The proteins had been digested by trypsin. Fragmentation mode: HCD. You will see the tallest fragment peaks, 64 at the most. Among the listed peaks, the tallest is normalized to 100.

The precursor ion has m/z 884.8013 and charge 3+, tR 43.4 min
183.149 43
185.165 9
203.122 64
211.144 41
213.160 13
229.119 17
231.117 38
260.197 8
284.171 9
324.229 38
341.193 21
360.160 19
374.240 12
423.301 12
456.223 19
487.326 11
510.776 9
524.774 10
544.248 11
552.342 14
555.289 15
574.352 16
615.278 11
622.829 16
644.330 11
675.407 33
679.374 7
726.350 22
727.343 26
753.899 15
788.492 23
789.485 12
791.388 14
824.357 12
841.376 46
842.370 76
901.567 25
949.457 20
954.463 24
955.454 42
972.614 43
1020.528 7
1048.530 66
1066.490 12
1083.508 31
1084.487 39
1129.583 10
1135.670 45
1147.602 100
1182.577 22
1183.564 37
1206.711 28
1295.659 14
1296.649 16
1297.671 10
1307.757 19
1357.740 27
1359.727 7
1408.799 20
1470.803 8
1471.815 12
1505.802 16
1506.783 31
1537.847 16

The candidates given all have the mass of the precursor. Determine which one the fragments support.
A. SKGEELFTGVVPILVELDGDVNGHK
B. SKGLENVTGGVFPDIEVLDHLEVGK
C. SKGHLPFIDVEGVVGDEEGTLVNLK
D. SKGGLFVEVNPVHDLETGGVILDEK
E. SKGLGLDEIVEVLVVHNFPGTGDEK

Choice A (SKGEELFTGVVPILVELDGDVNGHK).

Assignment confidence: almost certain, 99%
Annotation:
y2 284.171
internal PIL 324.229
y3 341.193
b10^2+ 524.774
internal PILVE 552.342
b12^2+ 622.829
b6 644.330
b13^2+ 679.374
y7 726.350
b7 791.388
y8-NH3 824.357
y8 841.376
b9 949.457
y9 954.463
b10 1048.530
y10-NH3 1066.490
y10 1083.508
b11-H2O 1129.583
b11 1147.602
y11 1182.577
y12 1295.659
b13 1357.740
b14 1470.803
b14 13C 1471.815
y14 1505.802
Apparently also in the isolation window: MVETTAYALLTSLNLK [z=2] - b2 231.117, y2 260.197, b3 360.160, y3 374.240, y4 487.326, y5 574.352, y6 675.407, y7 788.492, y8 901.567, y9 972.614, y10 1135.670, y11 1206.711, y12 1307.757, y13 1408.799, y14 1537.847